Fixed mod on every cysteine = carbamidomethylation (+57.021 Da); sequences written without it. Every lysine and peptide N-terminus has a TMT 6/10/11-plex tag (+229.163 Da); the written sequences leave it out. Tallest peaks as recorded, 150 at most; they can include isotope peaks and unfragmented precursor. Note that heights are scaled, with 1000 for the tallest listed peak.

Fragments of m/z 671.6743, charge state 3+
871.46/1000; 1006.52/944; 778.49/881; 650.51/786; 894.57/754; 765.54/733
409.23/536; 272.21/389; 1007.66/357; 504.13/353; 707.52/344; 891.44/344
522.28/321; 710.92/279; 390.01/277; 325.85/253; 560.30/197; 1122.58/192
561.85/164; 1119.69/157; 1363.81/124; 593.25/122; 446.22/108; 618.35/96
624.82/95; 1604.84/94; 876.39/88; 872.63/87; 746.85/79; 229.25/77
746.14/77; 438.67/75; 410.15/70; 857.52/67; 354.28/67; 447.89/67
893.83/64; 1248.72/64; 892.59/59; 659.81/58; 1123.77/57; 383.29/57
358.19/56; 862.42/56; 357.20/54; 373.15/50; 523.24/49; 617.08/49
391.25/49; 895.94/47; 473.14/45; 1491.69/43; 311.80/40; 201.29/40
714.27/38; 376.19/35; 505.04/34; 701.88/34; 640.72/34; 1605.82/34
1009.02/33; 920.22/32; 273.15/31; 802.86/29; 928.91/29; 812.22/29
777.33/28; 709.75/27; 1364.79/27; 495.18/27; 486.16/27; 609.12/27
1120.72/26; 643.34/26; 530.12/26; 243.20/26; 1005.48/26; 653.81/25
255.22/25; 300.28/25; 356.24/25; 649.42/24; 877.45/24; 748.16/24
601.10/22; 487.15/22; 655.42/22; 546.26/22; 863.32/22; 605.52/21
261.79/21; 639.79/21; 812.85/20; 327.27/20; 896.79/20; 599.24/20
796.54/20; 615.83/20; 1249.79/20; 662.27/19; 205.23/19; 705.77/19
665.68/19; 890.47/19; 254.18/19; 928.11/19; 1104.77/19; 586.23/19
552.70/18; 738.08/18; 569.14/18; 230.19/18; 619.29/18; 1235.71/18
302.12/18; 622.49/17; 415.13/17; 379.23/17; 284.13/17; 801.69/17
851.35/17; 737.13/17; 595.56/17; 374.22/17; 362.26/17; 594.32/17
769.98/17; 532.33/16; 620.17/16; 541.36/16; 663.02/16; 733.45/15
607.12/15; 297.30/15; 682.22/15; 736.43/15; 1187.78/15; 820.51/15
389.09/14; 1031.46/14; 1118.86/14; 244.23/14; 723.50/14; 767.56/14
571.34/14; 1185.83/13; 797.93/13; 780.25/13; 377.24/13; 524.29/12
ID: CPYGALDIEDGAIHPR
Probability: 99%
Modifications: only the fixed ones
Molecular formula: C85[13C]4H138N23[15N]O27S
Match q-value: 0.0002
Source protein: Kinesin-like protein (PAPYR_8701, A0ABQ8UFJ9)
Position in protein: 874-889
Species: Paratrimastix pyriformis
Measured neutral mass: 2012.001 Da
Residues the ladder does not order: C1-G4
Fragment matches:
272.21 → y2
409.23 → y3
522.28 → y4
593.25 → y5
650.51 → y6
765.54 → y7
894.57 → y8
447.89 → y8++
1122.58 → y10
561.85 → y10++
618.35 → y11++
707.52 → b4
778.49 → b5
390.01 → b5++
891.44 → b6
446.22 → b6++
1006.52 → b7
1119.69 → b8
560.30 → b8++
1248.72 → b9
624.82 → b9++
710.92 → b11++
1491.69 → b12
1604.84 → b13
871.46 → b14++
920.22 → b15++
255.22 → y2-NH3
876.39 → y8-H2O
325.85 → y6++ or b3++
1363.81 → y13 or b10
410.15 → y3 13C
523.24 → y4 13C
594.32 → y5 13C
877.45 → y8-H2O 13C
892.59 → b6 13C
1120.72 → b8 13C
1123.77 → y10 13C
1249.79 → b9 13C
1605.82 → b13 13C

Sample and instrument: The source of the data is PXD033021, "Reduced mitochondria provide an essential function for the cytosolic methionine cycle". Sampled organism(s): Paratrimastix pyriformis. Recorded for this sample: material: cells; tmt channels: differential centrifugation subcellular fractions (LOPIT). Digestion of the proteins employed trypsin. Peptides were fragmented with CID and the spectra were recorded on Orbitrap Fusion. Fragment m/z values are accurate only to about 0.5.